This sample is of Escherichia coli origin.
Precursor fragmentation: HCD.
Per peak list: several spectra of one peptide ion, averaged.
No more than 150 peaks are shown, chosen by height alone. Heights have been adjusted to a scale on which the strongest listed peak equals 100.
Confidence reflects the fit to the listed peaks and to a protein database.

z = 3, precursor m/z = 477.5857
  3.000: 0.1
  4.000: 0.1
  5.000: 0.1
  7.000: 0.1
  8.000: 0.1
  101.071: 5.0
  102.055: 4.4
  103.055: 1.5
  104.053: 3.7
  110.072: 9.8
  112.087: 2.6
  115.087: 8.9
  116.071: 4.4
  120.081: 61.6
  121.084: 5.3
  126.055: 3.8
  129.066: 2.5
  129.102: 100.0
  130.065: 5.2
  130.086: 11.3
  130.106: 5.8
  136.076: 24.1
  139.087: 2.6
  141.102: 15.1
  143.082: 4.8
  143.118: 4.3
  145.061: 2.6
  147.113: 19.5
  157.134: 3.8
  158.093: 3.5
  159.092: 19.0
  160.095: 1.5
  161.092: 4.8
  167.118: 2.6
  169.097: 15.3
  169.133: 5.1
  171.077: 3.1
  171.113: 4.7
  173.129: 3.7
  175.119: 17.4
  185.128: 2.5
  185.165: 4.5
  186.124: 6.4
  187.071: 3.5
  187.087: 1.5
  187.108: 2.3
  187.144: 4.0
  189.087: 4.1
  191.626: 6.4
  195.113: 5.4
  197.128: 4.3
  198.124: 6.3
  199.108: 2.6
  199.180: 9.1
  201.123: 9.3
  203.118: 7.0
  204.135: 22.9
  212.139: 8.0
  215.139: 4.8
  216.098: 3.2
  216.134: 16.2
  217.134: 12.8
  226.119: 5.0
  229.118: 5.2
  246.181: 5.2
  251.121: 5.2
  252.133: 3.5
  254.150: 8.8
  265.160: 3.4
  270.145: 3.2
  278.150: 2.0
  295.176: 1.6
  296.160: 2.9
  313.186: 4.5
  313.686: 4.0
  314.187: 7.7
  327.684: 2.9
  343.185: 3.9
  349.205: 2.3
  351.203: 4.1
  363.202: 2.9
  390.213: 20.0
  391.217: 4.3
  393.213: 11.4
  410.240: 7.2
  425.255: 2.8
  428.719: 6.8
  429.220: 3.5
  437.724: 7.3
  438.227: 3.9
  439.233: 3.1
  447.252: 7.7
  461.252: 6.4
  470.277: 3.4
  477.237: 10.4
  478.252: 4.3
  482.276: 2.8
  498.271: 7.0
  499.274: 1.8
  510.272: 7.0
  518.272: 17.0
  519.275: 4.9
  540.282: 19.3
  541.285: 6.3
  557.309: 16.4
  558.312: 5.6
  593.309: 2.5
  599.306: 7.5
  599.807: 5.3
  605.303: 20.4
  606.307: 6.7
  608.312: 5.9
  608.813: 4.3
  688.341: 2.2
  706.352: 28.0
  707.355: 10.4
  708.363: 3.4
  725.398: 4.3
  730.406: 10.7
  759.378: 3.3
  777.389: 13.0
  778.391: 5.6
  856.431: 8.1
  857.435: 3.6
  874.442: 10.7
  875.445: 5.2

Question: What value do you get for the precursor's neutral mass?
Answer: 1429.735 Da = 3 × (m/z − 1.00728).

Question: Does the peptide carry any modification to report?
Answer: Negative.

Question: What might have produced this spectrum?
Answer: SKPPFPATSGAWGK - secure

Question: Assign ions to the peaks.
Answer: 129.102 (y1-H2O), 120.081 (F immonium), 706.352 (y7), 204.135 (y2), 605.303 (y6), 390.213 (y3), 147.113 (y1), 540.282 (b5-NH3), 159.092 (W immonium), 518.272 (y5), 557.309 (b5), 216.134 (b2), 169.097 (int. PA), 141.102 (int. PA-CO), 777.389 (y8), 393.213 (b4-NH3), 130.086 (y1-NH3), 874.442 (y9), 707.355 (y7 isotope), 856.431 (y9-H2O), 599.306 (y12-H2O++), 437.724 (y9++), 410.240 (b4), 510.272 (int. PPFPA), 428.719 (y9-H2O++), 606.307 (y6 isotope), 186.124 (y2-H2O), 461.252 (y4), 198.124 (b2-H2O), 541.285 (b5-NH3 isotope), 608.312 (y12++), 130.106 (y1-H2O isotope), 558.312 (b5 isotope), 778.391 (y8 isotope), 195.113 (int. PP), 599.807 (y12-H2O++ isotope), 121.084 (F immonium isotope), 875.445 (y9 isotope), 101.071 (int. GA-CO), 519.275 (y5 isotope), 161.092 (int. TS-CO), 313.186 (b3), 391.217 (y3 isotope), 725.398 (b7), 608.813 (y12++ isotope), 189.087 (int. TS), 438.227 (y9++ isotope), 857.435 (y9-H2O isotope), 252.133 (int. PAT-H2O), 429.220 (y9-H2O++ isotope), 708.363 (y7 2nd isotope), 470.277 (int. KPPF), 759.378 (y8-H2O), 216.098 (int. SGA), 270.145 (int. PAT), 439.233 (int. PPFP), 171.077 (int. TS-H2O), 327.684 (b6++), 363.202 (b7++), 296.160 (b3-NH3), 199.108 (b2-NH3), 167.118 (int. PP-CO), 145.061 (int. SG), 129.066 (int. GA), 187.108 (y2-NH3), 688.341 (y7-H2O), 295.176 (b3-H2O), 160.095 (W immonium isotope)

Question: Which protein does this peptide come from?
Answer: NADH-quinone oxidoreductase subunit F (nuoF, P31979), residues 199 to 212.

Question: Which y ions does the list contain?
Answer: y1, y2, y3, y4, y5, y6, y7, y8, y9 and y12.